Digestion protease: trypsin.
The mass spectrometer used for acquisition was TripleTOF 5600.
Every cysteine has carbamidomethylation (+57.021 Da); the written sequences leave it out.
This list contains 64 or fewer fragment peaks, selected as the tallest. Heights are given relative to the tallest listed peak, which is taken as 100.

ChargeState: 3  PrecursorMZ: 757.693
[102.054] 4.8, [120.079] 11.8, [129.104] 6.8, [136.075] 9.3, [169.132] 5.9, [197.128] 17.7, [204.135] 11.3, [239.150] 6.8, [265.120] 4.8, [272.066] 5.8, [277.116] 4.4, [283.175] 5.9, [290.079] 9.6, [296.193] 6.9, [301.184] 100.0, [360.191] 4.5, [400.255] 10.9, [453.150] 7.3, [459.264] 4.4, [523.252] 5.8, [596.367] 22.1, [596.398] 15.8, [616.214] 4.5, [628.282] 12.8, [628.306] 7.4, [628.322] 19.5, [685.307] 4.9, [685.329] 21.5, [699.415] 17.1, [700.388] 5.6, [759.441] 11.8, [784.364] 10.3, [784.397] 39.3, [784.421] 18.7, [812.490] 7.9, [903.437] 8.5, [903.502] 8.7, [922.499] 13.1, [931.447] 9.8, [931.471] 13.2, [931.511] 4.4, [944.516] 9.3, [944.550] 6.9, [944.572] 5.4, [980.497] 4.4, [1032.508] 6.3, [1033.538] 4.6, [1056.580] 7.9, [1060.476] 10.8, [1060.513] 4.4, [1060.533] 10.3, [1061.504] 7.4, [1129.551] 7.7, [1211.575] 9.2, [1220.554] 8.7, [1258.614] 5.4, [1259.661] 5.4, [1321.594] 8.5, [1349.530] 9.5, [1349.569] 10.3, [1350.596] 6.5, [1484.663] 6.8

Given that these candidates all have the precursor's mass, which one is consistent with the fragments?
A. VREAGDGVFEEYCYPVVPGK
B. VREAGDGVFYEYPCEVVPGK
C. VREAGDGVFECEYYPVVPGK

C
The number of matched b and y ions is 11 for A, 7 for B and 14 for C.

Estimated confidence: almost certain, 99%
Explained peaks: 102.054 imm(E) | 120.079 b2-NH3++ | 129.104 y1-H2O | 136.075 imm(Y) | 169.132 internal PV-CO | 197.128 internal PV | 204.135 y2 | 239.150 b2-NH3 | 277.116 internal FE | 283.175 y3-H2O | 290.079 internal EC | 301.184 y3 | 360.191 internal YPV | 400.255 y4 | 459.264 internal YPVV | 523.252 internal YYPV | 596.367 y6 | 628.306 b6 | 685.329 b7 | 759.441 y7 | 784.397 b8 | 922.499 y8 | 931.471 b9 | 1032.508 a10 | 1033.538 y9-H2O | 1060.513 b10 | 1211.575 y10 | 1220.554 b11 | 1321.594 a12 | 1349.569 b12